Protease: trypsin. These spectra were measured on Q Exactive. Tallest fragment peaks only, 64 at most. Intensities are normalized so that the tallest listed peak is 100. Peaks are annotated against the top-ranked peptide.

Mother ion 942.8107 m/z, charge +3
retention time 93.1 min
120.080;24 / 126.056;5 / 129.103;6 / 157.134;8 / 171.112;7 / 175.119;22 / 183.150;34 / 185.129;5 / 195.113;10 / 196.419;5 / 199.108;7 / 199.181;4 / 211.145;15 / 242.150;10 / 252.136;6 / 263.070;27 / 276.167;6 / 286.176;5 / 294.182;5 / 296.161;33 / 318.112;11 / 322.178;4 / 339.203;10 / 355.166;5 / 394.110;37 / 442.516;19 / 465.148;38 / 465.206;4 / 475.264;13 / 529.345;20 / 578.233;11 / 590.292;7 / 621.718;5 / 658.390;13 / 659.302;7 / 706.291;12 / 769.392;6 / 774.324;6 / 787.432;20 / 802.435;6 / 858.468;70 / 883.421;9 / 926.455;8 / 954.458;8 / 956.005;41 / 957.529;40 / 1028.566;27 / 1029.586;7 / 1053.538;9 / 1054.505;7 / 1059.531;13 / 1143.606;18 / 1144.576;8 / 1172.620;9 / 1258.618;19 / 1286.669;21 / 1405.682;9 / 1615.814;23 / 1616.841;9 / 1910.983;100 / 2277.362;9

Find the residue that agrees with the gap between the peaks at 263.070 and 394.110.
gap=131.040; residue=methionine (M); residue mass=131.040

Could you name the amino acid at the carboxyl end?
R (arginine).

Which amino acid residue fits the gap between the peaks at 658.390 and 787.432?
With a residue mass of 129.043, glutamate (E) matches the gap of 129.042.

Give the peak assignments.
ion	m/z
immonium F	120.080
int AI-CO	157.134
int AV	171.112
y1	175.119
int PI-CO	183.150
int AI	185.129
int PP	195.113
int PT	199.108
int PI	211.145
int IQ	242.150
b2	263.070
int PPT	296.161
int DMA	318.112
int IQP	339.203
b3	394.110
b4	465.148
y5	529.345
b5	578.233
y6	658.390
int PLFDDA	659.302
b6	706.291
y7	787.432
y8	858.468
y18++	956.005
y9	957.529
y10	1028.566
y11	1143.606
y22-H2O++	1172.620
y12	1258.618
y13	1405.682
y15	1615.814
y18	1910.983

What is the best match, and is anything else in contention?
1) M[Oxidation]DMAIQPIPPTPLFDDAVAEEAGILR | good, 95%

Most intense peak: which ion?
Ion: y18. m/z: 1910.983. Corresponds to the last 18 residues (PPTPLFDDAVAEEAGILR), charge 1+.

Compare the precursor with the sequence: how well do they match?
The m/z calculates to 942.8066, so the error is +4.4 ppm.

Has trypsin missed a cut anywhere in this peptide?
No missed cleavages.

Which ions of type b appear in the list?
b2, b3, b4, b5 and b6.